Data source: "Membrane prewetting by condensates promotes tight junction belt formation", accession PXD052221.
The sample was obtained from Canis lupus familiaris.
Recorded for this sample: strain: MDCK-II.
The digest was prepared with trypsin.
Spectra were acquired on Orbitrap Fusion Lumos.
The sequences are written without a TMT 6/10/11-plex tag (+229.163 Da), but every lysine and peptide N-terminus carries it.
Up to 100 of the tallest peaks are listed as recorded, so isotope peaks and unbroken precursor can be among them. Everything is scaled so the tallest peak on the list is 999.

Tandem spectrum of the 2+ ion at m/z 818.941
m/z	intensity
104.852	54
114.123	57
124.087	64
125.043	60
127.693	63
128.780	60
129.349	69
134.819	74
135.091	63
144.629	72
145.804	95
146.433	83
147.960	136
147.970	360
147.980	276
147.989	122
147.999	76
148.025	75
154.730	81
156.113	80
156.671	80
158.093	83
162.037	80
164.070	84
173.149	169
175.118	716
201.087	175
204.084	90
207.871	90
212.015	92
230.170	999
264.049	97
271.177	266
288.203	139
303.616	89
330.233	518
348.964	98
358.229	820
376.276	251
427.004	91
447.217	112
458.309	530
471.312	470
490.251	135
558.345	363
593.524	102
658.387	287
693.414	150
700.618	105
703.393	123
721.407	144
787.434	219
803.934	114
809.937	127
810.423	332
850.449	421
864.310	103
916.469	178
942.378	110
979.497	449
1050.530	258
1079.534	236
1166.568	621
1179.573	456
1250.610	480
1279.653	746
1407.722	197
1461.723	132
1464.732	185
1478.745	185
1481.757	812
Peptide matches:
  QLSYEEAEAVIR (prob. 99%)
Mods: only the fixed ones
Assigned peaks: y1-NH3 158.093, y1 175.118, internal-EA 201.087, tag ion 230.170, y2-NH3 271.177, y2 288.203, a1 330.233, b1 358.229, y4 458.309, b2 471.312, b3 558.345, y6 658.387, a4 693.414, b4-H2O 703.393, b4 721.407, y7 787.434, parent-H2O++ 809.937, parent-NH3++ 810.423, b5 850.449, y8 916.469, b6 979.497, b7 1050.530, y9 1079.534, y10 1166.568, b8 1179.573, b9 1250.610, y11 1279.653